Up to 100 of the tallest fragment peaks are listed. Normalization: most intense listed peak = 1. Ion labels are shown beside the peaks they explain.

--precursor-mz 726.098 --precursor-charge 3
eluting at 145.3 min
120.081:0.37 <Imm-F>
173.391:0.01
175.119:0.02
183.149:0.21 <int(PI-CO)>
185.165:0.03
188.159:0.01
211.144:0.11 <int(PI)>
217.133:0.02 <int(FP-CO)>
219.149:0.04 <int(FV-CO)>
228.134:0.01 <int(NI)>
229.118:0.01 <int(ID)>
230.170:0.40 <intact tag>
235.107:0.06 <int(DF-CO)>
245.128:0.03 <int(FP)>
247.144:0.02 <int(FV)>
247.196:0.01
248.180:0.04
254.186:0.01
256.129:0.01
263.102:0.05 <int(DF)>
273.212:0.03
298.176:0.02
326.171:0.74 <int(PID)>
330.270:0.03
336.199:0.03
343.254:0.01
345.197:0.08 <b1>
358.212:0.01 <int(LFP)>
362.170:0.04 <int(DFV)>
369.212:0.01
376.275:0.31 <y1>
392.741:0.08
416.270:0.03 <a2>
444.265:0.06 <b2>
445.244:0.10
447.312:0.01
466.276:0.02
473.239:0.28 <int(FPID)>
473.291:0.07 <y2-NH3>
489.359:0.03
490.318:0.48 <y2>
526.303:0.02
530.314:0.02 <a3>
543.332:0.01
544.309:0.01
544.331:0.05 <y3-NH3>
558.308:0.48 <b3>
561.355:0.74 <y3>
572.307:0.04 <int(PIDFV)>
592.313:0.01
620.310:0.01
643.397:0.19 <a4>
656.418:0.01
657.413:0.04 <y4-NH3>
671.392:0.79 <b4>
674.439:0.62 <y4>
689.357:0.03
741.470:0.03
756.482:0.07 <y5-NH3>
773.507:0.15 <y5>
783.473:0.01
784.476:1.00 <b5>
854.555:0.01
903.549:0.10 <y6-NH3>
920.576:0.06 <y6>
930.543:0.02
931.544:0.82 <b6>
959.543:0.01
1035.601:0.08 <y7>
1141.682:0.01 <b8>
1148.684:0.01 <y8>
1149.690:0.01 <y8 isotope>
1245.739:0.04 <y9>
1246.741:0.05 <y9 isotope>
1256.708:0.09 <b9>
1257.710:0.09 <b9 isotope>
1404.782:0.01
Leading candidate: (tmt)-DVNILFPIDFVIANK(tmt)
Assignment confidence: 99%
Not ruled out: none found
Modified residues: a TMT 6/10/11-plex tag on the N-terminus and a TMT 6/10/11-plex tag on K15
Matched intensity: 92%
Bonds covered: 14 of 14

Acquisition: The sample was obtained from Drosophila melanogaster. The sample: run type: fraction series; strain: w1118; material: thorax (skeletal muscle), male; mixed conditions: age 1 week and 8 weeks; fraction: 11. Enzyme used for proteolysis: trypsin. These are HCD spectra acquired on Orbitrap Fusion.